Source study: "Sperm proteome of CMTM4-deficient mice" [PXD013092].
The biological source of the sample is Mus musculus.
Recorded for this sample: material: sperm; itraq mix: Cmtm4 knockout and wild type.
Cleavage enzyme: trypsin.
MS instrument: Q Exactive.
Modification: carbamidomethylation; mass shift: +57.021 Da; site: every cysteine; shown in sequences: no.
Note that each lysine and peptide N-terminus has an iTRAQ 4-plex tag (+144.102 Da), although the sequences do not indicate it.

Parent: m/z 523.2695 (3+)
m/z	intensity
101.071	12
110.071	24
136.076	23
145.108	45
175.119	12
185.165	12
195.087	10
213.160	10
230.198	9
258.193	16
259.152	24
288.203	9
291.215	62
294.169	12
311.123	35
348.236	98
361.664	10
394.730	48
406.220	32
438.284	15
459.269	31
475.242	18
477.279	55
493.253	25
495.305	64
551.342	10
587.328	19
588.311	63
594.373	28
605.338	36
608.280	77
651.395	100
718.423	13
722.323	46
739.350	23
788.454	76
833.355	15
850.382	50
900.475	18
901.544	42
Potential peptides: {"NFSDNQLQEGK": "confident, 99%"}
Theoretical neutral mass: 1566.7882 Da
Error: -1.0 ppm
Bond coverage: 10 of 10
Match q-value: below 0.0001
Protein match: Transgelin-2 (Tagln2, Q9WVA4)
Residues: 161-171
Observed mass: 1566.787 Da
Order not fixed by the main ion series: none
Matched peaks: 101.071 (Q immonium); 145.108 (cleaved tag); 259.152 (b1); 291.215 (y1); 294.169 (y4-H2O^2); 348.236 (y2); 406.220 (b2); 459.269 (y3-H2O); 475.242 (b3-H2O); 477.279 (y3); 493.253 (b3); 587.328 (y4-H2O); 588.311 (y4-NH3); 605.338 (y4); 608.280 (b4); 718.423 (y5); 722.323 (b5); 833.355 (b6-NH3); 850.382 (b6)